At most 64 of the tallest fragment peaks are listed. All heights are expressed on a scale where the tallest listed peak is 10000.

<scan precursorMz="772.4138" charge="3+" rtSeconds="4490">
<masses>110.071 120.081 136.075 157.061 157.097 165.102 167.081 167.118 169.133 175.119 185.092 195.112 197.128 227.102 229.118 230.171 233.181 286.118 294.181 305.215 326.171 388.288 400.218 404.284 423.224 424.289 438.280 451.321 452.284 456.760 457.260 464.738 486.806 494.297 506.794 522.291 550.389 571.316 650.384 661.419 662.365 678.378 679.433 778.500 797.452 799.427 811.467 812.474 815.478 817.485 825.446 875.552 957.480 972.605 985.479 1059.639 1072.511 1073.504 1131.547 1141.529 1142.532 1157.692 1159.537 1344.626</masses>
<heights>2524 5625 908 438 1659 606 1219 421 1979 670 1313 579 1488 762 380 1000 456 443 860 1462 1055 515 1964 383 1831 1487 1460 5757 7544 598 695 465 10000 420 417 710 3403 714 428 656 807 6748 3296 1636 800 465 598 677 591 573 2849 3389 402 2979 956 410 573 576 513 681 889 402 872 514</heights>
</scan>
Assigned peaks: y1 = 451.321, y2 = 550.389, y3 = 679.433, y4 = 778.500, y5 = 875.552, y5 2+ = 438.280, y6 = 972.605, y6 2+ = 486.806, y7 = 1059.639, b1 = 452.284, b3 = 678.378, b4 = 825.446, b5 = 985.479, b6 = 1072.511, b7 = 1159.537, y3-H2O = 661.419, b7-H2O = 1141.529, a1 = 424.289, a3 = 650.384, a4 = 797.452, a5 = 957.480, a7 = 1131.547, internal SP-CO = 157.097, internal SP-H2O = 167.081, internal PP-CO = 167.118, internal PV-CO = 169.133, internal SP = 185.092, internal PP = 195.112, internal PV = 197.128, internal PE = 227.102, internal VE = 229.118, internal PPV = 294.181, internal PVE = 326.171, internal PPVE = 423.224, internal PPVEV = 522.291, F immonium = 120.081, cleaved tag = 305.215, b7-H2O iso1 = 1142.532
Ranking:
* [TMTpro]-FPEFC[Carbamidomethyl]SSPSPPVEVK[TMTpro] (confident)
Modified residues: a TMTpro tag on the N-terminus, carbamidomethylation on C5 and a TMTpro tag on K15
Molecular formula: C94[13C]14H165N19[15N]4O30S
Theoretical neutral mass: 2314.2165 Da
Mass error: +1.3 ppm
Share of listed intensity explained: 81%
Bond coverage: 13 of 14
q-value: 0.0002
Protein match: Integrator complex subunit 3 (INTS3, Q68E01)
Species: Homo sapiens
Neutral mass: 2314.220 Da
Stretches of unproven order: P2-E3

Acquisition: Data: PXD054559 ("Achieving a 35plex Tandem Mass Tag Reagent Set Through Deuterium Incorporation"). Species: Homo sapiens. Recorded for this sample: material: cells. The sample was digested using trypsin. Note that fragmentation was by HCD.